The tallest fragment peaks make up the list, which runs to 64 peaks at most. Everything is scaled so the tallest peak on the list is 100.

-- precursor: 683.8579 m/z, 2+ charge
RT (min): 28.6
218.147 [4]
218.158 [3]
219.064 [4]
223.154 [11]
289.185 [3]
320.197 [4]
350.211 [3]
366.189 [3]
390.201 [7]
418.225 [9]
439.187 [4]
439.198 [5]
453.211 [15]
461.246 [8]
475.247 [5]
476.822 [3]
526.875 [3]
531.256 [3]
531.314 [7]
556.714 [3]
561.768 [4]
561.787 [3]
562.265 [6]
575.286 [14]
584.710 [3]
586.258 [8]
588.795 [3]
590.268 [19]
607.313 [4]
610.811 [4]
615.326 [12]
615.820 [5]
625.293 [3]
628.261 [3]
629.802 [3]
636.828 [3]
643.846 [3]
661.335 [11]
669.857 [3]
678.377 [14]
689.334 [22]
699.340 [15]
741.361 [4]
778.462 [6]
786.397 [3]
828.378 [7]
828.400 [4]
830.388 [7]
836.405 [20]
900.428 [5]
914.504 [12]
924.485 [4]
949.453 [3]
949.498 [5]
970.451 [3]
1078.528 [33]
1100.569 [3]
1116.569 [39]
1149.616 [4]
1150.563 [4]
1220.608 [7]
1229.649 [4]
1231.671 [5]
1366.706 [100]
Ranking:
1. HISDHVFLEAAK [99%]
Calculated mass: 1365.7041 Da
Mass error: -2.1 ppm
Explained intensity: 68%
Cleavages seen: 10 of 11
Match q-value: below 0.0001
Neutral mass: 1365.701 Da
Residues whose order the peaks leave open: S3-D4
Peak assignments: 218.15 y(2) | 223.15 a(2) | 289.19 y(3) | 390.20 internal FLE | 418.23 y(4) | 453.21 b(4) | 475.25 b(8)(2+) | 531.31 y(5) | 575.29 b(10)(2+) | 590.27 b(5) | 610.81 b(11)(2+) | 615.33 y(11)(2+) | 661.34 a(6) | 678.38 y(6) | 689.33 b(6) | 836.41 b(7) | 914.50 y(8) | 949.50 b(8) | 1078.53 b(9) | 1116.57 y(10) | 1220.61 b(11) | 1229.65 y(11) | 1366.71 parent

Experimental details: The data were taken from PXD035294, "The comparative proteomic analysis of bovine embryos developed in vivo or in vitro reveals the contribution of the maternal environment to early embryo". The sample under study is from Bos taurus. Experimental condition: material: pool of 4 embryos; time: 4-6 cell stage. Digestion of the proteins employed trypsin. Instrument for these spectra: timsTOF.